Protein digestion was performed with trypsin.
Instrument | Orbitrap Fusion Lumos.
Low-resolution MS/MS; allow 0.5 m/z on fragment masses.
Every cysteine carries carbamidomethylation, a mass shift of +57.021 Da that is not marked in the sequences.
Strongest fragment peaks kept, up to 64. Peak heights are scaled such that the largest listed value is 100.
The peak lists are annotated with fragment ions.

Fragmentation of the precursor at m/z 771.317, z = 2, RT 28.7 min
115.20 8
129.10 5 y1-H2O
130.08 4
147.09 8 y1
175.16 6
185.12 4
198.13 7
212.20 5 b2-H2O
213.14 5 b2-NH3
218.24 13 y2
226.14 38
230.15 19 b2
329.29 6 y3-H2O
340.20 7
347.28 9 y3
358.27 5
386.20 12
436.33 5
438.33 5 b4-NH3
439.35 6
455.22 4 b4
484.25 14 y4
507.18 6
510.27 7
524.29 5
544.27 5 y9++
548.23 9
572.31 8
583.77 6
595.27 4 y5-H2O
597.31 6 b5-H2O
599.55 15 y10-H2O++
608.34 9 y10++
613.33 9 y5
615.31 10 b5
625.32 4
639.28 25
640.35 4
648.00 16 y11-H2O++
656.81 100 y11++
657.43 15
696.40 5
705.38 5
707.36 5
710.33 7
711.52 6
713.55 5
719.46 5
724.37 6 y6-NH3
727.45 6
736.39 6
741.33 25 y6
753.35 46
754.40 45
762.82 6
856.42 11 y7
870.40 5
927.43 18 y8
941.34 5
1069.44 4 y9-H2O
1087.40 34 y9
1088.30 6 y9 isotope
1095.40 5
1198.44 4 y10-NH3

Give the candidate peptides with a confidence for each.
DNPQCADQEHEAK [99%]